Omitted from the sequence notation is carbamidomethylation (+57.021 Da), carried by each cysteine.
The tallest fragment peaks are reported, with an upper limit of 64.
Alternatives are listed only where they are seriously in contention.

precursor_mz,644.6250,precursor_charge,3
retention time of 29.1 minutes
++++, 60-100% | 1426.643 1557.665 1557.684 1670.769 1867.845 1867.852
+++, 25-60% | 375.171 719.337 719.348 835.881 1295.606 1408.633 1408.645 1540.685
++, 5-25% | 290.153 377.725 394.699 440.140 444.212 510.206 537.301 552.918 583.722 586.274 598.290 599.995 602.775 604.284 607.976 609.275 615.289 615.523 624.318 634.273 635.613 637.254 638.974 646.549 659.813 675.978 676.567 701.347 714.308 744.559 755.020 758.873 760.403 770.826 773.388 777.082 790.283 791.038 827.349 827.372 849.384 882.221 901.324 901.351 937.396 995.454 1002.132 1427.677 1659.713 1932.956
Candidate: GGM(ox)IMMGKDFENTYGHK (90%)
Share of listed intensity explained: 34% | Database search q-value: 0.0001 | Protein's organism: Chryseobacterium nematophagum | Precursor neutral mass: 1930.853 Da | Order taken from the database: G1-M3, G7-D9, F10-E11, N12-K17
Interpreted peaks:
- y13+, 1557.684
- y12+, 1426.643
- y14+, 1670.769
- y11+, 1295.606
- y6+, 719.348
- y12-H2O+, 1408.633
- y14++, 835.881
- b4+, 375.171
- y8+, 995.454
- y14-NH3++, 827.372
- b9+, 937.396
- b6+, 637.254
- y13-NH3++, 770.826

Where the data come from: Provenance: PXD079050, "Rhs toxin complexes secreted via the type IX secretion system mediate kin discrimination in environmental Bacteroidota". The origin of the sample is Chryseobacterium nematophagum. Sample conditions: material: culture supernatant (secreted proteins); time: overnight culture; extract: TCA precipitation. The protein sample was treated with trypsin for digestion. The experiment used timsTOF HT as its mass spectrometer.